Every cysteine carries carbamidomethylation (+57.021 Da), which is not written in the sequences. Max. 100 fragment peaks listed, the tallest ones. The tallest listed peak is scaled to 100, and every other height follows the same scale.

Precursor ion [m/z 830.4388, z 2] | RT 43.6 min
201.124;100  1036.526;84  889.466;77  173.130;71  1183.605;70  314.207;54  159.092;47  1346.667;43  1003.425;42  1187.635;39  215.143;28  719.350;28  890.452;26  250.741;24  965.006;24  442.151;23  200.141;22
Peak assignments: 719.350 y6, 889.466 y8 +GL, 1036.526 y9 +F, 1183.605 y10 +F, 1346.667 y11 +Y, 201.124 b2 +SL, 314.207 b3 +L, 173.130 a2
Candidate: SLLYFFGLSDEQIK
Confidence in the match: 0.90
Modifications: none; Molecular formula: C79H118N16O23; Matched intensity: 66%; Bond coverage: 6 of 13; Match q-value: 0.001

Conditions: Sample details: organism: Plasmodium falciparum; strain: NF54; extract: streptavidin pull-down of biotinylated proteins; method: nanoLC-MS/MS Orbitrap Exploris 480 DDA positive mode. Protease for the digest: trypsin. Fragmented by HCD.